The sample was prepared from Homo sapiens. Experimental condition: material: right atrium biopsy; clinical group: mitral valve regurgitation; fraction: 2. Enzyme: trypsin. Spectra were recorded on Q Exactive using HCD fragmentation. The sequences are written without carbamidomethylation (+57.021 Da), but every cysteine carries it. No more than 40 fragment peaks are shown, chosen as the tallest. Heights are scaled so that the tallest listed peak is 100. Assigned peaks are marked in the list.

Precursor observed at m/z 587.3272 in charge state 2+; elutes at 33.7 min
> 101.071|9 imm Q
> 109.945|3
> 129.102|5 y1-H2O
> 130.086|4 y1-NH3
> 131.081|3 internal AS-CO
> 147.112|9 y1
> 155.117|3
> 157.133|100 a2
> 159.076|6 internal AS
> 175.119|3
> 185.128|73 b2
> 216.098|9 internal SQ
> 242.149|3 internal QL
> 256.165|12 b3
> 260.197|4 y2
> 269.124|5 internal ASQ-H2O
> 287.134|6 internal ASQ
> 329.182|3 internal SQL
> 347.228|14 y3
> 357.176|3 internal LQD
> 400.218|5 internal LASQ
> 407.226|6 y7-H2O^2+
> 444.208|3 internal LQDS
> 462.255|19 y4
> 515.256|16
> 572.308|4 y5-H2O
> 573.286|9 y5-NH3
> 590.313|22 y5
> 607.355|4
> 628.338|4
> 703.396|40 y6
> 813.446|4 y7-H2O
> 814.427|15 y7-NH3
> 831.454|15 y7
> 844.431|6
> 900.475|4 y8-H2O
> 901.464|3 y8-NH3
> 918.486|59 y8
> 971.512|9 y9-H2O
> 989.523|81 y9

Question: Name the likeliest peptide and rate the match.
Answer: ALASQLQDSLK
How sure: firm

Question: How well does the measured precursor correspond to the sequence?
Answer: The deviation from the calculated m/z of 587.3273 is -0.2 ppm.

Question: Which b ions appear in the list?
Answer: b2 and b3.

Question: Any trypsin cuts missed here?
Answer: No missed cleavages.